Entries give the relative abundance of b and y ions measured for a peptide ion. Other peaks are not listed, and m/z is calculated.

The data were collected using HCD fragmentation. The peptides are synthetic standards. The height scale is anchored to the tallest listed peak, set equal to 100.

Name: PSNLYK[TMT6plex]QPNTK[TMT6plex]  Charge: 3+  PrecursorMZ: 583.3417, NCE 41
```
185.092; 19 b2
299.135; 46 b3
344.713; 2 y4^2+
376.276; 34 y1
412.219; 9 b4
466.774; 3 b6^2+
477.323; 26 y2
587.371; 18 y6^2+
591.366; 24 y3
668.903; 22 y7^2+
688.419; 100 y4
725.445; 6 y8^2+
816.478; 7 y5
825.983; 10 y10^2+
1060.599; 3 b7
```

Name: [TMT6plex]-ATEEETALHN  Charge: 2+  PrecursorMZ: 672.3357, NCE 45
```
133.061; 15 y1
270.120; 73 y2
301.207; 45 b1
402.255; 31 b2
531.298; 68 b3
660.340; 91 b4
789.383; 100 b5
890.430; 70 b6
961.468; 28 b7
```

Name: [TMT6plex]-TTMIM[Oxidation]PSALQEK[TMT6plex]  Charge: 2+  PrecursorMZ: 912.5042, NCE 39
```
331.218; 45 b1
376.276; 49 y1
432.266; 90 b2
505.318; 28 y2
563.306; 100 b3
633.377; 25 y3
676.390; 52 b4
746.461; 16 y4
817.498; 11 y5
823.426; 4 b5
904.530; 6 y6
1001.583; 25 y7
```

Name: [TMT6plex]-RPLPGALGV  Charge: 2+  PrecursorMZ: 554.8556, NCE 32
```
118.086; 9 y1
175.108; 28 y2
288.192; 10 y3
347.234; 3 b4^2+
375.745; 9 b5^2+
386.271; 16 b1
411.263; 51 b6^2+
467.805; 100 b7^2+
496.316; 70 b8^2+
513.303; 21 y6
596.408; 13 b3
723.440; 3 y8
750.482; 4 b5
821.519; 28 b6
934.604; 13 b7
991.625; 6 b8
```

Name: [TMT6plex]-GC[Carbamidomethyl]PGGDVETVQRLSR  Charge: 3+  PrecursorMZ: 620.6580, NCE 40
```
175.119; 33 y1
262.151; 7 y2
287.192; 11 b1
375.235; 11 y3
379.735; 2 y6^2+
430.259; 20 y7^2+
447.222; 58 b2
494.780; 3 y8^2+
531.336; 2 y4
544.315; 54 y9^2+
601.297; 7 b4
601.828; 2 y10^2+
630.339; 5 y11^2+
658.318; 11 b5
658.849; 3 y12^2+
659.395; 2 y5
707.376; 26 y13^2+
743.370; 4 b12^2+
758.463; 2 y6
773.345; 100 b6
787.391; 4 y14^2+
799.912; 1 b13^2+
859.511; 5 y7
872.413; 12 b7
988.553; 2 y8
1001.456; 12 b8
1087.622; 3 y9
1102.504; 3 b9
1201.572; 1 b10
1316.692; 1 y12
1329.631; 1 b11
1413.745; 2 y13
```

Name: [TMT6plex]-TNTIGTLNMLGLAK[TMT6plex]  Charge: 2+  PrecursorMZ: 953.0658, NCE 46
```
331.218; 49 b1
376.276; 63 y1
445.261; 81 b2
447.313; 46 y2
546.308; 100 b3
560.397; 12 y3
617.418; 30 y4
659.393; 34 b4
716.414; 40 b5
730.502; 10 y5
817.462; 33 b6
861.543; 4 y6
930.546; 11 b7
975.586; 3 y7
1044.589; 22 b8
1175.629; 4 b9
1345.735; 1 b11
```